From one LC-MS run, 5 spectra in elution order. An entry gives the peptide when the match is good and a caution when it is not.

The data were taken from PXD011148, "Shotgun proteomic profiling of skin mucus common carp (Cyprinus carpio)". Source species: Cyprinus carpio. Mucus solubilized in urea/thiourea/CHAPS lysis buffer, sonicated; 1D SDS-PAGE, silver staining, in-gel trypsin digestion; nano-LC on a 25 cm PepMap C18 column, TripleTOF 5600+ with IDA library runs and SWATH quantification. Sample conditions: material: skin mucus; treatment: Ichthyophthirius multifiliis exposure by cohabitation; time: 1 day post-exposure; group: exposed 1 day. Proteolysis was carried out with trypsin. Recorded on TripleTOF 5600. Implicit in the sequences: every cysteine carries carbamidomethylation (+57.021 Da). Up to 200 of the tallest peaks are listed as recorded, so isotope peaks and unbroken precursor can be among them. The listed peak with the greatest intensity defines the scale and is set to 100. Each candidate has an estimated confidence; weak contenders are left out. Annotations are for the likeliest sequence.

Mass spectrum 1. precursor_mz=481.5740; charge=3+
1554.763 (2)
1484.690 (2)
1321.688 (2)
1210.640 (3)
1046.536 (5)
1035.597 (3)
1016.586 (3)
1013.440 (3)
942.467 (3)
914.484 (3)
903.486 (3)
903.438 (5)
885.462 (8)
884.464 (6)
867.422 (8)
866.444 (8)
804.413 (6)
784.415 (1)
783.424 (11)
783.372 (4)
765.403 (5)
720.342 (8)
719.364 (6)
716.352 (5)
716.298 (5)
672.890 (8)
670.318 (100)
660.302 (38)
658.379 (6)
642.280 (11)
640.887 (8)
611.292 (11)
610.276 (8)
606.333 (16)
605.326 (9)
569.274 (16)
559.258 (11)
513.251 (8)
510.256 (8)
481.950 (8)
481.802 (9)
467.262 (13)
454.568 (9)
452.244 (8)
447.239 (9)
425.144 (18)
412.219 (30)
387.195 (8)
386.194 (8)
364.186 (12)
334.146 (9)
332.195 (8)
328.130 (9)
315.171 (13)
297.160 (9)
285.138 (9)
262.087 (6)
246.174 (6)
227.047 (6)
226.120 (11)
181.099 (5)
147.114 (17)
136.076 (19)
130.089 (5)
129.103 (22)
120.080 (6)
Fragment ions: 129.103 y1-H2O, 136.076 Y immonium, 147.114 y1, 262.087 TC internal, 285.138 y4++, 297.160 b3-H2O, 315.171 b3, 387.195 b7++, 412.219 b4, 559.258 b5, 569.274 y4, 642.280 b6-H2O, 660.302 b6, 670.318 y5, 765.403 y6-H2O, 866.444 y7-H2O, 867.422 y7-NH3, 884.464 y7
Interpretation: KGEPM(+15.99)TLTCYVK
Confidence: 99%
Monoisotopic mass: 1441.6945 Da
Backbone bonds with an ion: 7 of 11

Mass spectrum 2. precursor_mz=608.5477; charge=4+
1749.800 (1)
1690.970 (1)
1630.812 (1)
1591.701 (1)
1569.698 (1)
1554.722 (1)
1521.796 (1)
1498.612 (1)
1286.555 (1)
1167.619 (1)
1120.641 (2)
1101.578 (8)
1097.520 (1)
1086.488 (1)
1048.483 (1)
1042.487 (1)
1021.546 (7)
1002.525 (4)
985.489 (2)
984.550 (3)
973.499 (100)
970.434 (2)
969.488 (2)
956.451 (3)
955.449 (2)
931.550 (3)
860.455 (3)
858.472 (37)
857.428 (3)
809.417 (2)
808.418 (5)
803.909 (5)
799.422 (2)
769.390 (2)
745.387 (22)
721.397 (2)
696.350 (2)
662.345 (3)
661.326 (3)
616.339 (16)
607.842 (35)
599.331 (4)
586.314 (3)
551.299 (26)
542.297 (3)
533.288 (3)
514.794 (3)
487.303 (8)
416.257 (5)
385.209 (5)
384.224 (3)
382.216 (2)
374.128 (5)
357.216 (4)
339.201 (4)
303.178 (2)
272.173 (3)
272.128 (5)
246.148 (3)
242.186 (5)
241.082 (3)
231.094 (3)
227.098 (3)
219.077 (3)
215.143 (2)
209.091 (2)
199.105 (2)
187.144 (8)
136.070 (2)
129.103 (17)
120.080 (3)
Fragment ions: 129.103 y1-H2O, 242.186 y2-H2O, 616.339 y9++, 808.418 y12-NH3++, 955.449 b8, 973.499 y15++, 1086.488 b9, 1569.698 b13-NH3, 1749.800 b14
Interpretation: LDPCPSERMNIICYMYKLK
Confidence: 60%

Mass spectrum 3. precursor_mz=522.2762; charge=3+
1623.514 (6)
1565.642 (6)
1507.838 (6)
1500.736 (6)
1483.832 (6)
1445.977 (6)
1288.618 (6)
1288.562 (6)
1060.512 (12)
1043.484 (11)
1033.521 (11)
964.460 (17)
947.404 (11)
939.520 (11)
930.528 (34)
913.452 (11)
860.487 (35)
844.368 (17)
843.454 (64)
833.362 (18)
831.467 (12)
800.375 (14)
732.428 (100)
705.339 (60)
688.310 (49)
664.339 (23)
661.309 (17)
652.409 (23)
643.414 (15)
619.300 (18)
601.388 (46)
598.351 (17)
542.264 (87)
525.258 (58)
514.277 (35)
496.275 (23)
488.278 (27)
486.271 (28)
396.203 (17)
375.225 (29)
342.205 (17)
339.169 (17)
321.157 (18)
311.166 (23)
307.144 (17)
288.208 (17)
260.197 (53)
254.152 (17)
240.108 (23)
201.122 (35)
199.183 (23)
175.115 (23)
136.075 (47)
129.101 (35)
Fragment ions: 129.101 y1-H2O, 136.075 Y immonium, 260.197 y2, 375.225 y3, 396.203 b3-NH3, 486.271 QMLL internal, 542.264 b4, 601.388 y5, 688.310 b5-NH3, 732.428 y6, 843.454 y7-NH3, 860.487 y7, 947.404 b7-NH3
Interpretation: QRQEYQMLLDIK
Confidence: 99%
Monoisotopic mass: 1563.8079 Da
Backbone bonds with an ion: 6 of 11

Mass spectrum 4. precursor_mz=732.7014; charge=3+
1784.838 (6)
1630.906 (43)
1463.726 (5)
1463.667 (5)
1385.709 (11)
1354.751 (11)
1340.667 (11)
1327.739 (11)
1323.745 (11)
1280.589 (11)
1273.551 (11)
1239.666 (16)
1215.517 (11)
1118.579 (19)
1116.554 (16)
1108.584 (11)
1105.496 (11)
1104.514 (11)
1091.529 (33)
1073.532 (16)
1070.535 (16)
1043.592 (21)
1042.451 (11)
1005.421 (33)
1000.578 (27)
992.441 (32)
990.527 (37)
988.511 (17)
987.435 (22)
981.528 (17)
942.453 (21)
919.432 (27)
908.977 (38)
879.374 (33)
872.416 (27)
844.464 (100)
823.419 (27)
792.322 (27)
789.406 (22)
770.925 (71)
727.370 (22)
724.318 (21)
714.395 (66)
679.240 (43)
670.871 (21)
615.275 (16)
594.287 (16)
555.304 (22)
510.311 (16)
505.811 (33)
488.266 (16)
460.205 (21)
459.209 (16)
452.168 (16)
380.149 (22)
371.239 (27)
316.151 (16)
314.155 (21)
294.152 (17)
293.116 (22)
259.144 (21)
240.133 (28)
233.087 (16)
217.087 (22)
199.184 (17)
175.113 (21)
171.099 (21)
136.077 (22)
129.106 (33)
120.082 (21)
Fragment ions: 120.082 F immonium, 136.077 Y immonium, 217.087 b2, 371.239 y3, 380.149 b3, 505.811 y8++, 510.311 y4-NH3, 670.871 y11++, 714.395 y12++, 770.925 y13++, 844.464 y14++, 908.977 y15++, 981.528 y16-H2O++, 990.527 y16++
Interpretation: SEYEFLSSQDLEQLRPVR
Confidence: 90%
Monoisotopic mass: 2195.0859 Da
Backbone bonds with an ion: 8 of 17

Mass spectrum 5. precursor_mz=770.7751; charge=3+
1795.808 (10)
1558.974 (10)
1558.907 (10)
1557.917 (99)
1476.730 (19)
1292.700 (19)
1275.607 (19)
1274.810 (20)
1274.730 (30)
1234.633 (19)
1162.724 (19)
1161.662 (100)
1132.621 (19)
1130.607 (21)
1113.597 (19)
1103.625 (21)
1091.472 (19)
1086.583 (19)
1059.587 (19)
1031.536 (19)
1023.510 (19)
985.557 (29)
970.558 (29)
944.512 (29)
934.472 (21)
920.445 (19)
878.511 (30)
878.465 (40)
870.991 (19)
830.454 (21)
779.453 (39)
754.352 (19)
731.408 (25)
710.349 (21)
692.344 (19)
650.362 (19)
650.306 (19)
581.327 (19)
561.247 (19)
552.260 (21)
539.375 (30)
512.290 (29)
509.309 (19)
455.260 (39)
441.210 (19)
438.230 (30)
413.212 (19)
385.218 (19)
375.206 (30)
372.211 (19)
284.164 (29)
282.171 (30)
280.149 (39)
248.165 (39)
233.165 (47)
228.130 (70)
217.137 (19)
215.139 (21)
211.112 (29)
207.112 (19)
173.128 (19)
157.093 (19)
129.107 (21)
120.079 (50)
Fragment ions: 120.079 F immonium, 211.112 b2-NH3, 375.206 y3, 413.212 NVQA internal, 438.230 b4-NH3, 455.260 b4, 581.327 y10++, 650.362 y5, 779.453 y14++, 878.465 y7, 985.557 y18++, 1132.621 b11-NH3, 1161.662 y10, 1274.730 y11, 1557.917 y14, 1558.907 y14 iso1
Interpretation: INLNVQAPSVIGILLDFKNNK
Confidence: 90%
Monoisotopic mass: 2309.3107 Da
Backbone bonds with an ion: 8 of 20